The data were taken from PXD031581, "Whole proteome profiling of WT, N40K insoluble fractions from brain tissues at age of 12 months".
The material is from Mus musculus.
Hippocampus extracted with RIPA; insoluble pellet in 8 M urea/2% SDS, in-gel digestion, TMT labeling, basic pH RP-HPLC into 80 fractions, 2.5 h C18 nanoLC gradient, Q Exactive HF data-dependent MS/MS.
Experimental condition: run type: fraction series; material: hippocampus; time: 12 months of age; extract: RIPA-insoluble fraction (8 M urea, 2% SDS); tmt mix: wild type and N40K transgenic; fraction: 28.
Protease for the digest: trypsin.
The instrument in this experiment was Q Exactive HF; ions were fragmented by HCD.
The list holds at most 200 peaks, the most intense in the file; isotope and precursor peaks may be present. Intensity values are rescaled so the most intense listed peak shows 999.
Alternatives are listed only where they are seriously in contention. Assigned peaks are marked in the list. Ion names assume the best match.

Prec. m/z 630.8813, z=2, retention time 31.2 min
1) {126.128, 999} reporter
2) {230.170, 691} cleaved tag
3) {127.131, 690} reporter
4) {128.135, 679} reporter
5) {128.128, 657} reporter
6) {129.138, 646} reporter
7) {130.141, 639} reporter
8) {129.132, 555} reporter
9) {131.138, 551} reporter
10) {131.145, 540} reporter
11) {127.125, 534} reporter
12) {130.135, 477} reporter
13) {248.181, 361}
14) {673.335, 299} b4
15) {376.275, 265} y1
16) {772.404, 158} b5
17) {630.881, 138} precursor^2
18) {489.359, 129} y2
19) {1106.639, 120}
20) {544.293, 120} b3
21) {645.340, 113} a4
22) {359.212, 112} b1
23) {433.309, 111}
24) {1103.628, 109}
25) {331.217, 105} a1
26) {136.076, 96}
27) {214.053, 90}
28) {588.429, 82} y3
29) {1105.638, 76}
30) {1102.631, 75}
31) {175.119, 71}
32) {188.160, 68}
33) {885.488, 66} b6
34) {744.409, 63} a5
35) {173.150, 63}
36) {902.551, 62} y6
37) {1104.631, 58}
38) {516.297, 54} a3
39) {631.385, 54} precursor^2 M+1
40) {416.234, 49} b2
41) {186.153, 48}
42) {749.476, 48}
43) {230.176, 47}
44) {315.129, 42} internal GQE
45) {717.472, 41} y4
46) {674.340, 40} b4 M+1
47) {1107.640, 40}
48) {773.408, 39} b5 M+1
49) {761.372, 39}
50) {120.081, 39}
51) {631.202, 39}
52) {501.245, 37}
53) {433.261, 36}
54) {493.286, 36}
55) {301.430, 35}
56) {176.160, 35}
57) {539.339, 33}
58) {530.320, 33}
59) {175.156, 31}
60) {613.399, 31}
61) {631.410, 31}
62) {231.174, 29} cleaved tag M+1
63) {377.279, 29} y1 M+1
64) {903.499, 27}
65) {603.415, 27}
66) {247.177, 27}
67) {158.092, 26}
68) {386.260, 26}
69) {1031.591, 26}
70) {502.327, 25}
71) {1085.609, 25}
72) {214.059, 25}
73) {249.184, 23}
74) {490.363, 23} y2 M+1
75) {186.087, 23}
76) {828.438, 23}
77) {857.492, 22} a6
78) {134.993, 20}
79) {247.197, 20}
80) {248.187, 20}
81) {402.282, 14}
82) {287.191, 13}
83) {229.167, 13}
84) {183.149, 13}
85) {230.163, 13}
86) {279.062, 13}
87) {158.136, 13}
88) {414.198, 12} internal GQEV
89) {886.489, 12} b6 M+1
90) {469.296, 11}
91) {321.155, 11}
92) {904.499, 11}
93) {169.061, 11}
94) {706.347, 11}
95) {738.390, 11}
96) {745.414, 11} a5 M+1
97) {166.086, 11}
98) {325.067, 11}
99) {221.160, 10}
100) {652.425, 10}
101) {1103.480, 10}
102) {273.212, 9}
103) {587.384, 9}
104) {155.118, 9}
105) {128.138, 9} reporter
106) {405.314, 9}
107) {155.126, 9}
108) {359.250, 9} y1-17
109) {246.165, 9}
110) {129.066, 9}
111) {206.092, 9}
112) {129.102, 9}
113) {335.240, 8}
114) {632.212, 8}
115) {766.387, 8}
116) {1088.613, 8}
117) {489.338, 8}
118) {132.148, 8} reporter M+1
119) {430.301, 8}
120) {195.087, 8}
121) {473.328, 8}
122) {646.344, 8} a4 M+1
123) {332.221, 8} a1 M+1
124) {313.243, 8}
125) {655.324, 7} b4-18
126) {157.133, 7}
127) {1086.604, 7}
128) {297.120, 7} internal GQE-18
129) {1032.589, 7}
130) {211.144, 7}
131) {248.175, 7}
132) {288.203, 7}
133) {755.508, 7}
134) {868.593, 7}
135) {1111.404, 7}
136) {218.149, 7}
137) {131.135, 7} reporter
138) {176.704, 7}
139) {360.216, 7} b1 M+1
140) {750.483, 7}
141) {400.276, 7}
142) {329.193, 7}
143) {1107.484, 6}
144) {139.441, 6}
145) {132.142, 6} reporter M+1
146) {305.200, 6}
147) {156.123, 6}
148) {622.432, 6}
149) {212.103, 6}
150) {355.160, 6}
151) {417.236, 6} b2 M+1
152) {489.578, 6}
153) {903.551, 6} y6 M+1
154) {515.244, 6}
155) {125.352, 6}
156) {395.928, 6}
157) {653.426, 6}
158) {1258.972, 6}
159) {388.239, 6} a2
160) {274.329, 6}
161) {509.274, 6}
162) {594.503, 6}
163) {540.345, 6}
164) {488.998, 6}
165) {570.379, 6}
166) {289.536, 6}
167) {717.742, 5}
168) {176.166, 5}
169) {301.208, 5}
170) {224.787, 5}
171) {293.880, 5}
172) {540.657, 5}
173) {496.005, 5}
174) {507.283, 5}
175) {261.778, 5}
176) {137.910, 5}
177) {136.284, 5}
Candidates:
1. (tmt)-EGQEVLK(tmt) | 0.99
Modifications: a TMT 6/10/11-plex tag on the N-terminus and a TMT 6/10/11-plex tag on K7
Chemical formula: C50[13C]8H99N11[15N]2O17
Theoretical neutral mass: 1259.7491 Da
Matched intensity: 77%
Precursor neutral mass: 1259.748 Da
Residues whose order the peaks leave open: none